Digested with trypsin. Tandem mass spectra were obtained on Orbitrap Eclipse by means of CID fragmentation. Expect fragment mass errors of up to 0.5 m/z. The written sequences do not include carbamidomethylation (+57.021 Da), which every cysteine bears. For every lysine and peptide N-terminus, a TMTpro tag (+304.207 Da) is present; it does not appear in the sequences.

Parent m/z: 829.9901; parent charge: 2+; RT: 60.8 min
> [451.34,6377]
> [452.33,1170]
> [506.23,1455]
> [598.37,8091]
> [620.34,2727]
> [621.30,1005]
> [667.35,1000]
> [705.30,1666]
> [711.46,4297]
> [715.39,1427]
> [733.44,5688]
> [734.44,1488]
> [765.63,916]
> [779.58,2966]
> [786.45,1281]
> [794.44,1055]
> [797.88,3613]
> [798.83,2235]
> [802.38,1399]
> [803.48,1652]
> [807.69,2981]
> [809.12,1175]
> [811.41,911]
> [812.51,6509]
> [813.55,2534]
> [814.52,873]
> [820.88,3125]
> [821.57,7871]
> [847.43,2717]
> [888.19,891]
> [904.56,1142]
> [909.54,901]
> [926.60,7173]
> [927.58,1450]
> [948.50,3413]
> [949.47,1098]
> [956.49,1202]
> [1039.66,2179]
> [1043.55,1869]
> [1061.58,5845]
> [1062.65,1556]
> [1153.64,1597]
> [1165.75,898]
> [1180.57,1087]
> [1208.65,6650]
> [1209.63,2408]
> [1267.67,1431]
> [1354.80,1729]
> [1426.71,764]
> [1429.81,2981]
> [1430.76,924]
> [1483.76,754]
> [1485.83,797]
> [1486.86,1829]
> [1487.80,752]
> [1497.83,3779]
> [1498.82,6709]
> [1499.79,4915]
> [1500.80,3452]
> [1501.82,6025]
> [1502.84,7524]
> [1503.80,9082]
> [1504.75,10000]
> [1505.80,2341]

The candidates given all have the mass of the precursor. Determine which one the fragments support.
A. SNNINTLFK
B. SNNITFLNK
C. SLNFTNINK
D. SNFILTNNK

Best fit: A

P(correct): 99%
Interpreted peaks:
* 598.37 = y2
* 926.60 = y5
* 1208.65 = b8
* 812.51 = y4
* 451.34 = y1
* 1061.58 = b7
* 733.44 = b4
* 711.46 = y3
* 948.50 = b6
* 820.88 = precursor-H2O^2+
* 620.34 = b3
* 847.43 = b5
* 813.55 = y4 13C
* 1209.63 = b8 13C
* 1039.66 = y6
* 1043.55 = b7-H2O
* 1153.64 = y7
* 1062.65 = b7 13C
* 734.44 = b4 13C
* 506.23 = b2
* 927.58 = y5 13C
* 1267.67 = y8
* 715.39 = b4-H2O
* 452.33 = y1 13C
* 949.47 = b6 13C
* 621.30 = b3 13C
* 909.54 = y5-NH3